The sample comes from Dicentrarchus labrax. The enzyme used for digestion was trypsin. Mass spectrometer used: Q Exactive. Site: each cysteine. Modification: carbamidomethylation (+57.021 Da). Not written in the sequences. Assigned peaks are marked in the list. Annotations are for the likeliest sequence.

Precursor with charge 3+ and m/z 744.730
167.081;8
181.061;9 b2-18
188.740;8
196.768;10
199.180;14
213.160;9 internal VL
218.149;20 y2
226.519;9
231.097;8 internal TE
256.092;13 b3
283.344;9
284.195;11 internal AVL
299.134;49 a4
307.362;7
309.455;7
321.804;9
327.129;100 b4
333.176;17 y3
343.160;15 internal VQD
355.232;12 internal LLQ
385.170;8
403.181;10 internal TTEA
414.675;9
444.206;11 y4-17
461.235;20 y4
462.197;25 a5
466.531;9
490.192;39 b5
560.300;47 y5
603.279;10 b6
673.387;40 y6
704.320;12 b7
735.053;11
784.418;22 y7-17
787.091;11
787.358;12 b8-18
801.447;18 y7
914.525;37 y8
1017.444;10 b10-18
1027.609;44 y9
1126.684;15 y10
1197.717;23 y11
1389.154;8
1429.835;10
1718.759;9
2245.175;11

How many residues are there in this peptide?
A total of 21 residues.

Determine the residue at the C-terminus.
Residue: lysine (K).

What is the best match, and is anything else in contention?
(-17.03)-QSGAYLTTTEAVLLQLVQDAK (prob. 99%)

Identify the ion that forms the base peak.
Ion: b4. m/z: 327.129. Corresponds to the first 4 residues (QSGA), charge 1+.